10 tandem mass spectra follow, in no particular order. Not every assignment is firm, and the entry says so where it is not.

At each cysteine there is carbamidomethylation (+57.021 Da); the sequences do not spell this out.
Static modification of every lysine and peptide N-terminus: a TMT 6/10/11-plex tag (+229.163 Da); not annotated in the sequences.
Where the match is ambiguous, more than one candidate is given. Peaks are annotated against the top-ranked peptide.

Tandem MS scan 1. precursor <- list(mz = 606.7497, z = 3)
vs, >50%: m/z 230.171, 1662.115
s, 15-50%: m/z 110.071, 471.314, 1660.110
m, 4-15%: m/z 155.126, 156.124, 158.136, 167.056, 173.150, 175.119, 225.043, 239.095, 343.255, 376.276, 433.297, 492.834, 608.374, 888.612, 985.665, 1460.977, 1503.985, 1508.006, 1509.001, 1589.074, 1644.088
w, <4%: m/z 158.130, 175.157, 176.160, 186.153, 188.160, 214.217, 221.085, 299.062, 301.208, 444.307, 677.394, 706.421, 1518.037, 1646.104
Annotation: y1 = 376.276, y7 = 1518.037, b1 = 301.208, cleaved tag = 230.171
Rank 1: AVTKVQKK
Certainty: low, 60%
Competing matches: AVVKTQKK, very low, 15%; KAVTKVQK, very low, 10%
Different peptides fit this precursor.

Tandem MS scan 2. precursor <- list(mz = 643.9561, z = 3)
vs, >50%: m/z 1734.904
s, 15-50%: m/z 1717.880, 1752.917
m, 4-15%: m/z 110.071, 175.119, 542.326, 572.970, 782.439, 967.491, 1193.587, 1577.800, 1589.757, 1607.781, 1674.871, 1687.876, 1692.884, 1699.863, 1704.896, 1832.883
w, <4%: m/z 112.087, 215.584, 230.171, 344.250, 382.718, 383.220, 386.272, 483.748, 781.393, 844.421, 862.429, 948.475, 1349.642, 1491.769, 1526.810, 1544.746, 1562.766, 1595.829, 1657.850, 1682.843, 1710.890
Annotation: y1 = 175.119, b1 = 386.272, y6-H3PO4++ = 382.718, y8-H3PO4++ = 483.748, b3-H3PO4 = 542.326, imm(H) = 110.071, imm(R-NH3) = 112.087, cleaved tag = 230.171
Rank 1: RSS[+79.9663]PESDRQVHS[+79.9663]R
Certainty: low, 40%
Competing matches: RSS[+79.9663]PES[+79.9663]DRQVHSR, very low, 25%; RS[+79.9663]SPESDRQVHS[+79.9663]R, very low, 15%; RS[+79.9663]SPES[+79.9663]DRQVHSR, very low, 10%
The peaks do not settle the modification site.

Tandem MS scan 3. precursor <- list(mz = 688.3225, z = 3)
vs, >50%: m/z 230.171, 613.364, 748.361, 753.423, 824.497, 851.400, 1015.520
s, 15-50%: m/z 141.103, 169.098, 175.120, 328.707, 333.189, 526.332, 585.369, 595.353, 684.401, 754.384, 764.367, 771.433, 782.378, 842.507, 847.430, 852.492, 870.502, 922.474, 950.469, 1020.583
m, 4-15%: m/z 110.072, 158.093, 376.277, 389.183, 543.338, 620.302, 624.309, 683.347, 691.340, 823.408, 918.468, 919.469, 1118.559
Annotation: y1 = 175.120, y3 = 333.189, y6 = 620.302, y7 = 691.340, y8 = 748.361, y9 = 847.430, y10 = 918.468, y11 = 1015.520, b3 = 624.309, b5 = 782.378, y1-NH3 = 158.093, b3-H3PO4 = 526.332, b4-H3PO4 = 613.364, b5-H3PO4 = 684.401, b5-H2O = 764.367, b6-H3PO4 = 851.400, b7-H3PO4 = 950.469, b9-H3PO4 = 1118.559, a5 = 754.384, PA-CO internal = 141.103, PA internal = 169.098, cleaved tag = 230.171
Rank 1: RAS[+79.9663]SAS[+79.9663]VPAVGASAEGTR
Certainty: high, 95%
Competing matches: RASS[+79.9663]AS[+79.9663]VPAVGASAEGTR, very low, 5%
The peaks do not settle the modification site.

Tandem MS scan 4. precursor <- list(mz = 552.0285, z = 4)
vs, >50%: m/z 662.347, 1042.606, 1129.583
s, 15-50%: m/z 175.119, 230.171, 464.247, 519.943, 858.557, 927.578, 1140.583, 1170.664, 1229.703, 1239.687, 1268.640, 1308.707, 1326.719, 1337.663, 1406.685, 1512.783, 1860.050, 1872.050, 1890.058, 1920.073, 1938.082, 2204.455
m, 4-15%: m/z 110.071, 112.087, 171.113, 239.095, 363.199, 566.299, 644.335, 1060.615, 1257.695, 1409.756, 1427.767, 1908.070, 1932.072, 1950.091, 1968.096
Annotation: y1 = 175.119, y3 = 363.199, y4 = 464.247, y6 = 662.347, b3 = 858.557, b5 = 1060.615, y6-H2O = 644.335, b4-H2O = 927.578, b5-H2O = 1042.606, b7-H2O = 1170.664, b8-H2O = 1257.695, imm(R-NH3) = 112.087, cleaved tag = 230.171
Rank 1: KRDSDAGSST[+79.9663]PTTSTR
Certainty: low, 40%
Competing matches: KRDS[+79.9663]DAGSSTPTTSTR, very low, 30%; KRDSDAGSS[+79.9663]TPTTSTR, very low, 10%; KRDSDAGS[+79.9663]STPTTSTR, very low, 10%
The peaks do not settle the modification site.

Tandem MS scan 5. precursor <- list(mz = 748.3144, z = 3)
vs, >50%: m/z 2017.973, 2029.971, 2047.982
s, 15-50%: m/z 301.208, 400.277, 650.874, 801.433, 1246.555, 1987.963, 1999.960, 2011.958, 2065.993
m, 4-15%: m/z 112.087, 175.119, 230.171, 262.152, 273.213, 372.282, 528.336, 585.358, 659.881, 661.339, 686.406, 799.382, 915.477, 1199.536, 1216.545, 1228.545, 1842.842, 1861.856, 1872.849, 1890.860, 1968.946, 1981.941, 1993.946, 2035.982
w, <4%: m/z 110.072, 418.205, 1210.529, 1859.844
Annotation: y1 = 175.119, y2 = 262.152, b1 = 301.208, b2 = 400.277, b3 = 528.336, b4 = 585.358, b5 = 686.406, b6 = 801.433, b8 = 915.477, y4-H3PO4 = 418.205, y6-H3PO4 = 661.339, a1 = 273.213, a2 = 372.282, imm(R-NH3) = 112.087, cleaved tag = 230.171
Rank 1: AVQGTDGGGGSNSS[+79.9663]SRSS[+79.9663]SR
Certainty: very low, 20%
Competing matches: AVQGTDGGGGS[+79.9663]NSSSRSS[+79.9663]SR, very low, 15%; AVQGTDGGGGSNS[+79.9663]SSRSS[+79.9663]SR, very low, 10%; AVQGTDGGGGSNSS[+79.9663]SRS[+79.9663]SSR, very low, 10%
The peaks do not settle the modification site.

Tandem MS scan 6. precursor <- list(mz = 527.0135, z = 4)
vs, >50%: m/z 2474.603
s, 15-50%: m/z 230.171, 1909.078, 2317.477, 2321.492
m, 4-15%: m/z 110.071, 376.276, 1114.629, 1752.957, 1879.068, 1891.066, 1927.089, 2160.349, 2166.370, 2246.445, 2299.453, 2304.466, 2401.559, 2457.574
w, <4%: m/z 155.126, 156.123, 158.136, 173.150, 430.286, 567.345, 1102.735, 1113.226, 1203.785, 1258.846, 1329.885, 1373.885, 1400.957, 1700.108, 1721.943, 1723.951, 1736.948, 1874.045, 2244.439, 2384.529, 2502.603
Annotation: b2 = 430.286, b3 = 567.345, imm(H) = 110.071, cleaved tag = 230.171
Rank 1: SLHLDKS[+79.9663]SS[+79.9663]RGGSR
Certainty: very low, 10%
Competing matches: SLHLDKSS[+79.9663]S[+79.9663]RGGSR, very low, 10%; SLHLDKS[+79.9663]S[+79.9663]SRGGSR, very low, 10%; SLHLDKSSS[+79.9663]RGGS[+79.9663]R, very low, 10%
The peaks do not settle the modification site.

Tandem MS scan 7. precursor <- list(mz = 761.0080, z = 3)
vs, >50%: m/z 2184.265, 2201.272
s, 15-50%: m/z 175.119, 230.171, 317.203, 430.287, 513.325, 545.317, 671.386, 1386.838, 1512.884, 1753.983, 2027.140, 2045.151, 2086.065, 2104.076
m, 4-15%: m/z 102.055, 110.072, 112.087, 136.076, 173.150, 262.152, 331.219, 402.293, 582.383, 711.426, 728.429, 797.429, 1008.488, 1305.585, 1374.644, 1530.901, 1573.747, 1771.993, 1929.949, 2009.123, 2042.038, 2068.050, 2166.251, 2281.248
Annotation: y1 = 175.119, y4 = 545.317, y8 = 1008.488, b1 = 331.219, y12-H3PO4 = 1374.644, b3-H3PO4 = 513.325, b5-H3PO4 = 711.426, imm(E) = 102.055, imm(R-NH3) = 112.087, imm(Y) = 136.076, cleaved tag = 230.171
Rank 1: TLS[+79.9663]PTPS[+79.9663]AEGYQDVRDR
Certainty: moderate, 75%
Competing matches: TLSPT[+79.9663]PS[+79.9663]AEGYQDVRDR, very low, 10%
The peaks do not settle the modification site.

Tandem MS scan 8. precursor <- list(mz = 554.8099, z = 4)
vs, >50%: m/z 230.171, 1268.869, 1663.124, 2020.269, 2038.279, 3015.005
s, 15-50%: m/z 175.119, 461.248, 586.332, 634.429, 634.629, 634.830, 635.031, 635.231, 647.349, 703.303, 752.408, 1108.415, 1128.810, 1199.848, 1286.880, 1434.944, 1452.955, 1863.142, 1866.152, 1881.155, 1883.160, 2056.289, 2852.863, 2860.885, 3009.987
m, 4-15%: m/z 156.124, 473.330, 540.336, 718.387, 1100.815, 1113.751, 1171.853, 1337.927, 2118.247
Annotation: y1 = 175.119, y5 = 586.332, b4 = 1128.810, b5 = 1199.848, y7-H3PO4 = 752.408, b6-H3PO4 = 1268.869, a4 = 1100.815, a5 = 1171.853, cleaved tag = 230.171
Rank 1: IKKAAS[+79.9663]PS[+79.9663]PQSVR
Certainty: high, 90%

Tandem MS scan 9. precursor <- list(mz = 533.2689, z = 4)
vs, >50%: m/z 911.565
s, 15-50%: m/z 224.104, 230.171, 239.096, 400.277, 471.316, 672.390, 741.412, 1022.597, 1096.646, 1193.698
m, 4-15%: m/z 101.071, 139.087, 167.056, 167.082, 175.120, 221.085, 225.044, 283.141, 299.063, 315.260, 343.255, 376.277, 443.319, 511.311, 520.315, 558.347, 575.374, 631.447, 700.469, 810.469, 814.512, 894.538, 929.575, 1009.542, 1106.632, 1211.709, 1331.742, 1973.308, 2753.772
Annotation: y1 = 175.120, y3 = 631.447, y6 = 1009.542, b1 = 343.255, b2 = 400.277, b3 = 471.316, b4 = 558.347, b5 = 672.390, y4-H3PO4 = 700.469, y5-H3PO4 = 814.512, y6-H3PO4 = 911.565, y7-H3PO4++ = 520.315, y8-H3PO4 = 1096.646, y9-H3PO4 = 1193.698, b6-H3PO4 = 741.412, a1 = 315.260, a3 = 443.319, PGQ internal = 283.141, imm(Q) = 101.071, cleaved tag = 230.171
Rank 1: LGASNS[+79.9663]PGQPNS[+79.9663]VKR
Certainty: very high, 99%

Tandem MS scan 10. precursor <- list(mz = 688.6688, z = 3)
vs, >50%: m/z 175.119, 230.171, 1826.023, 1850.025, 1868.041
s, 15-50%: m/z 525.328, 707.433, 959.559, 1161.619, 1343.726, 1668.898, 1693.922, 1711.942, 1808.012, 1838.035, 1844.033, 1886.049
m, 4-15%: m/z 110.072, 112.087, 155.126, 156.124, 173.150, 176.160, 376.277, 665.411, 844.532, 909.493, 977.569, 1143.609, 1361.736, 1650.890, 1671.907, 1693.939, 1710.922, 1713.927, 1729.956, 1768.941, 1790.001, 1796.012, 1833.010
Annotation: y1 = 175.119, y4 = 525.328, b5 = 977.569, y6-H3PO4 = 707.433, b4-H2O = 844.532, b5-H2O = 959.559, b7-H3PO4 = 1161.619, imm(R-NH3) = 112.087, cleaved tag = 230.171
Rank 1: TKSSDS[+79.9663]DLS[+79.9663]PPRR
Certainty: low, 40%
Competing matches: TKSS[+79.9663]DSDLS[+79.9663]PPRR, very low, 20%; TKS[+79.9663]SDSDLS[+79.9663]PPRR, very low, 15%; T[+79.9663]KSSDSDLS[+79.9663]PPRR, very low, 15%
The peaks do not settle the modification site.

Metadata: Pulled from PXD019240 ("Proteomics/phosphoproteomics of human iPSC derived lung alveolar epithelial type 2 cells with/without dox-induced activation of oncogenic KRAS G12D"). This sample is of Homo sapiens origin. Proteins were cut into peptides with trypsin. Recorded on Q Exactive HF-X. The software merged each recognised isotope cluster into one peak at charge 1.